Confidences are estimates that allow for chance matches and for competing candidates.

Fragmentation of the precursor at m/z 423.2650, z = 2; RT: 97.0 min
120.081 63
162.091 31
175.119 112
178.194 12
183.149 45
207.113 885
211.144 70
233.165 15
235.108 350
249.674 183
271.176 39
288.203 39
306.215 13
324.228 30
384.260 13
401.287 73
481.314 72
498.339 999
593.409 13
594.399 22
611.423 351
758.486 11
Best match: SFLPLIR
How sure: uncertain, 40%
Could also be: SFIPLLR (uncertain, 40%); SFLPILR (outside chance, 20%)
Mass alone cannot separate the I and L versions.
Precursor neutral mass: 844.515 Da
Ion assignments (best match):
immonium F 120.081
y1 175.119
int LP-CO 183.149
a2 207.113
int LP 211.144
b2 235.108
y4 2+ 249.674
y2-NH3 271.176
y2 288.203
y5 2+ 306.215
int LPL 324.228
y3-NH3 384.260
y3 401.287
y4-NH3 481.314
y4 498.339
y5-NH3 594.399
y5 611.423
y6 758.486

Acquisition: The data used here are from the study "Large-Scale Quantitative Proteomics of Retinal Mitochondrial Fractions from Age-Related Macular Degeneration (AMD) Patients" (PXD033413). Organism(s): Homo sapiens. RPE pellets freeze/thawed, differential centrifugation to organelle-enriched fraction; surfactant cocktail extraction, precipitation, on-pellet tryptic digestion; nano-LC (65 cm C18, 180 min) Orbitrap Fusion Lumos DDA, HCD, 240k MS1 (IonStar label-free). The sample: material: retinal pigment epithelium, organelle-enriched fraction; clinical group: early AMD (Minnesota Grading System stage 2). Cleaved with trypsin. The data come from Orbitrap Fusion Lumos.